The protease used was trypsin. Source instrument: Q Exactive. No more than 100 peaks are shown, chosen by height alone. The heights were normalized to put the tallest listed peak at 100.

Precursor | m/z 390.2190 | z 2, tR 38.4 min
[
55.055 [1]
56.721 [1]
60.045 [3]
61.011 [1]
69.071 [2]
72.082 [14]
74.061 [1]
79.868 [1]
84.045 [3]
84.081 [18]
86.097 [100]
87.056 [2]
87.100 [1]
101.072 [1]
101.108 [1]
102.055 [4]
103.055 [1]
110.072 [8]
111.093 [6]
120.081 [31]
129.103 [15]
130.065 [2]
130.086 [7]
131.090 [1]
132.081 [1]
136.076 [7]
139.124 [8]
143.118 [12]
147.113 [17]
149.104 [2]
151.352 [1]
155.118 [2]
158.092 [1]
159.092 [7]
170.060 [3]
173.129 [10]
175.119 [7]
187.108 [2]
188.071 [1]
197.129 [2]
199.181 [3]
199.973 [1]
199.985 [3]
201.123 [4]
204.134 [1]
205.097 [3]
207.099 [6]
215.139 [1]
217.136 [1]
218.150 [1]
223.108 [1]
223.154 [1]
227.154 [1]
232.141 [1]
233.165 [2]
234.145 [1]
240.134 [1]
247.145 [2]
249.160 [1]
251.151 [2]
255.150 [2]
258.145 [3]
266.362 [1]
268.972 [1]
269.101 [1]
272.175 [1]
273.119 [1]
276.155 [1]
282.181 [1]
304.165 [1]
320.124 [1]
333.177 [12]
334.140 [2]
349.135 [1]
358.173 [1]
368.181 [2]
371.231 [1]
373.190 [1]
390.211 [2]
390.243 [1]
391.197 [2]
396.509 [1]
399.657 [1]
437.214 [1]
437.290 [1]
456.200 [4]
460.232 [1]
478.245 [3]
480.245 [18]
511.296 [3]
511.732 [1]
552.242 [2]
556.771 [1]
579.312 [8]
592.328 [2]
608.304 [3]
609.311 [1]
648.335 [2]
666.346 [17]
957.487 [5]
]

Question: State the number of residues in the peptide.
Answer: Length: 7 residues.

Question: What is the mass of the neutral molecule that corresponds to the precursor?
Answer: The value is 778.423 Da, the product of (m/z − 1.00728) and 2.

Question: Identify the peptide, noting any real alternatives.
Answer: LSVFGEK
Match probability: 0.99

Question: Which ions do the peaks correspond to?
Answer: y(1) (147.113), y(2) (276.155), y(3) (333.177), y(4) (480.245), y(5) (579.312), y(6) (666.346), b(2) (201.123), y(1)-H2O (129.103), y(1)-NH3 (130.086), y(2)-H2O (258.145), y(6)-H2O (648.335), b(3)-H2O (282.181), a(2) (173.129), int(SV) (187.108), int(FG) (205.097), int(VF) (247.145), int(VFG) (304.165), int(FGE) (334.140), int(SVFG) (391.197), immonium S (60.045), immonium V (72.082), immonium E-H2O (84.045), immonium K-NH3 (84.081), immonium L/I (86.097), immonium K (101.108), immonium E (102.055), immonium F (120.081), immonium L/I iso1 (87.100), y(1)-NH3 iso1 (131.090)

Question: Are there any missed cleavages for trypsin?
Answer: None.